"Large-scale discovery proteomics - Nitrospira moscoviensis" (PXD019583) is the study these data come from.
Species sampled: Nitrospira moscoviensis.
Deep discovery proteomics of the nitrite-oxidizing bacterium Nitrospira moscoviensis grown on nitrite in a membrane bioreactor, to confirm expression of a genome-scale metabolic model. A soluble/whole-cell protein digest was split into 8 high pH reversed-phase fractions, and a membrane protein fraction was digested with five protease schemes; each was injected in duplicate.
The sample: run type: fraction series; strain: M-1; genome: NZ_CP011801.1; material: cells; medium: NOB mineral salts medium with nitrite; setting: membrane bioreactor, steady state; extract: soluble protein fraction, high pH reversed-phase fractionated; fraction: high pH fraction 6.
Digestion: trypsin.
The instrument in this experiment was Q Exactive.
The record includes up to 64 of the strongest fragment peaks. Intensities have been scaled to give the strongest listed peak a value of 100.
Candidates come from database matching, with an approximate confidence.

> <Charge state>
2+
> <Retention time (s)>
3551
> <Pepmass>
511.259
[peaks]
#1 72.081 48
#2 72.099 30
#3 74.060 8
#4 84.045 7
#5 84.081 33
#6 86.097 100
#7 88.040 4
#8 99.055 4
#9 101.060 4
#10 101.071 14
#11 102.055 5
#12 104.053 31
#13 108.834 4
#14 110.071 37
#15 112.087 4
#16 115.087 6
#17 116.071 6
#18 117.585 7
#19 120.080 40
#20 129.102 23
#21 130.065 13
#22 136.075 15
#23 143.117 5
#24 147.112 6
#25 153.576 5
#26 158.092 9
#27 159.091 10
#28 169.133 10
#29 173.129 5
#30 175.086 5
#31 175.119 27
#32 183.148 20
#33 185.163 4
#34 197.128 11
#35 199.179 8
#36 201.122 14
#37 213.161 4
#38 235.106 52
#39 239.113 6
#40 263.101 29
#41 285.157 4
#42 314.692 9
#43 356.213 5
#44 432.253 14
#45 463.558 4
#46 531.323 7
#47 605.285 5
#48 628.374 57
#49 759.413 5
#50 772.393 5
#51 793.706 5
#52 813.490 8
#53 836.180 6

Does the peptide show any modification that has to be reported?
No.

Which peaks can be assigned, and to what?
175.119 y1+; 432.253 y4+; 531.323 y5+; 628.374 y6+; 314.692 y6++; 759.413 y7+; 263.101 b2+; 158.092 y1-NH3+; 88.040 a1+; 235.106 a2+; 169.133 PV-CO internal; 197.128 PV internal; 72.081 Imm-V; 86.097 Imm-L/I; 104.053 Imm-M; 112.087 Imm-R-NH3; 120.080 Imm-F

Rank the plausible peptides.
{"DFMPVSGLR": "99%"}

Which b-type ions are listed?
b2.

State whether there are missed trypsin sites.
No.